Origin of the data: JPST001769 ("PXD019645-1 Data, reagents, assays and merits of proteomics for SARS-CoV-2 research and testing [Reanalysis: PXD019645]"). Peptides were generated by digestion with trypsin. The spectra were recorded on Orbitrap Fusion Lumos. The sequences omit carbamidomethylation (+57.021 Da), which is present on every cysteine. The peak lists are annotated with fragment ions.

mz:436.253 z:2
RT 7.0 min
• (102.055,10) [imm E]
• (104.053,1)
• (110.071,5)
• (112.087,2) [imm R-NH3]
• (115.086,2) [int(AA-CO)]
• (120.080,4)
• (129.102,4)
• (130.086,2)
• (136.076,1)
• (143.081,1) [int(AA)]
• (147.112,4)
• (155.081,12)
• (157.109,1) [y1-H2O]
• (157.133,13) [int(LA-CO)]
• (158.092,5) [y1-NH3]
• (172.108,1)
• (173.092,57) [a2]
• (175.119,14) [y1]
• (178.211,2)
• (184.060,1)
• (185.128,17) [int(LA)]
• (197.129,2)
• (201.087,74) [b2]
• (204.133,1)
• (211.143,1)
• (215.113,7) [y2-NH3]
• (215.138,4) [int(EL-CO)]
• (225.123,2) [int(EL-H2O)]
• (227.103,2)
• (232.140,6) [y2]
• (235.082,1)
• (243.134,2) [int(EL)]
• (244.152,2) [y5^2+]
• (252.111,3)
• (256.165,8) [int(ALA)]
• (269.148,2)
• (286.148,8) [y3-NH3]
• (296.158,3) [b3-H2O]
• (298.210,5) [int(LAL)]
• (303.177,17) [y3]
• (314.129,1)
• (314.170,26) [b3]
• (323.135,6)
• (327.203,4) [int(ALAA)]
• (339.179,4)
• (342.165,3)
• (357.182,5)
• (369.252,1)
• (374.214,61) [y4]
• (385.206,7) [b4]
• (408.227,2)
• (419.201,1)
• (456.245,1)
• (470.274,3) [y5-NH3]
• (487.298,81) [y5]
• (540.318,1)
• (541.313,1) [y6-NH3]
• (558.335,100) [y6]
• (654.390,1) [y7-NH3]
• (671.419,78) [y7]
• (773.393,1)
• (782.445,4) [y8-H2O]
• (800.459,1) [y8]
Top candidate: AELALAAGR
Estimated probability: 0.99
Other possibilities: n/a
Molecular formula: C37H66N12O12
Calculated monoisotopic mass: 870.4923 Da
Share of listed intensity explained: 89%
Precursor neutral mass: 870.491 Da